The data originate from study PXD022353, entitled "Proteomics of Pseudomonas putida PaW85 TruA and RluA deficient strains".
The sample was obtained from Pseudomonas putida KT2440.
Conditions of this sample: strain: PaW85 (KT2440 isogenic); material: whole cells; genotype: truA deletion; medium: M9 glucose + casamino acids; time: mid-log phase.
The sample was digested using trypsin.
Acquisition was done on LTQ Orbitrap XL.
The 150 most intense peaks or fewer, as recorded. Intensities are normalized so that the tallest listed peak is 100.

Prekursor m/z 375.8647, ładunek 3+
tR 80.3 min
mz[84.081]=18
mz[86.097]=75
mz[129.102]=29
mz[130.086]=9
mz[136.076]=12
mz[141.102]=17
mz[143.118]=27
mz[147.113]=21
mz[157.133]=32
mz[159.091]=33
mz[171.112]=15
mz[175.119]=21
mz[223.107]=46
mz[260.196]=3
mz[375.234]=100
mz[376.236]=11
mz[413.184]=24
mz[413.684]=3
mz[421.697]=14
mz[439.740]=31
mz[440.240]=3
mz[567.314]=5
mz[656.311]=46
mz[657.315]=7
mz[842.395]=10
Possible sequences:
* VALWSEQHR, confident, 99%
Modified residues: none; Elemental formula: C50H76N16O14; Theoretical neutral mass: 1124.5727 Da; Precursor error: -0.4 ppm; Share of listed intensity explained: 45%; Bonds covered: 4 of 8; Protein: NAD-specific glutamate dehydrogenase (gdhB, Q88L55); Residues: 1568-1576; Species: Pseudomonas putida; Residues the ladder does not order: V1-A2, S5-H8
Peaks accounted for:
86.097: imm(L/I)
143.118: a2
159.091: imm(W)
171.112: b2
175.119: y1
413.184: y6-NH3++
413.684: y6-NH3++ 13C
421.697: y6++
656.311: y5
657.315: y5 13C
842.395: y6